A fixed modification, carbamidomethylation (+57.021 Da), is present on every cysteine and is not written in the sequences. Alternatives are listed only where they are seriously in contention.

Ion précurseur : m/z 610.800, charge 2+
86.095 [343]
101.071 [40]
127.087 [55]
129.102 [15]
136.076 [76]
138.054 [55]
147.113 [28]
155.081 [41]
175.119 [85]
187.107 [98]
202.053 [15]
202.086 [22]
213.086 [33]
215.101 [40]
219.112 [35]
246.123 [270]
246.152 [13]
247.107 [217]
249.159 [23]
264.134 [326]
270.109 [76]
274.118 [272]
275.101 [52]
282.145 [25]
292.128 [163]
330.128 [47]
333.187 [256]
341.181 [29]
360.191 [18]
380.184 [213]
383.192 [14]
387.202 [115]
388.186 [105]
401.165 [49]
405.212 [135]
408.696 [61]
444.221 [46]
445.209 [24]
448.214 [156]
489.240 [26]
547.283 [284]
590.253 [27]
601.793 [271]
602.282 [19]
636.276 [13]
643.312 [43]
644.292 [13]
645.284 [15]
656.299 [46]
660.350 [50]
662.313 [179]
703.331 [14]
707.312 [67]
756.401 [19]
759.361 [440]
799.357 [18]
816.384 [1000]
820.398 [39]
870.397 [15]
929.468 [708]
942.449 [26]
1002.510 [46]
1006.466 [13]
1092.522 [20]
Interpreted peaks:
mz,ion
175.119,y1+
333.187,y3+
448.214,y4+
547.283,y5+
662.313,y6+
759.361,y7+
380.184,y7++
816.384,y8+
408.696,y8++
929.468,y9+
1092.522,y10+
292.128,b2+
405.212,b3+
644.292,y6-H2O+
645.284,y6-NH3+
799.357,y8-NH3+
274.118,b2-H2O+
275.101,b2-NH3+
387.202,b3-H2O+
388.186,b3-NH3+
444.221,b4-H2O+
445.209,b4-NH3+
656.299,b6-H2O+
870.397,b8-H2O+
101.071,a1+
264.134,a2+
601.793,precursor-H2O++
602.282,precursor-NH3++
127.087,internal GP-CO
155.081,internal GP
187.107,internal DV-CO
213.086,internal PD
215.101,internal DV
270.109,internal GPD
330.128,internal DVD
383.192,internal LGPD
86.095,immonium L/I
136.076,immonium Y
Top hit: QYLGPDVDSAR
Conf.: 99%
PTMs: none | Chemical formula: C52H81N15O19 | Explained intensity: 83% | Protein match: Alpha-mannosidase (SMACR_00353, A0A8S8ZHH8) | Species: Sordaria macrospora | Precursor neutral mass: 1219.585 Da

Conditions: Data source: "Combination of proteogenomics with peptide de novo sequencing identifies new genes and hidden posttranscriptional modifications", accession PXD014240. Material from Sordaria macrospora was analysed. The sample: strain: R19027 (wild type); genotype: wild type; genome: PRJNA391581; material: mycelium; time: 7 days; medium: BMM liquid medium; method: trypsin digestion, pH 8. enzyme=trypsin.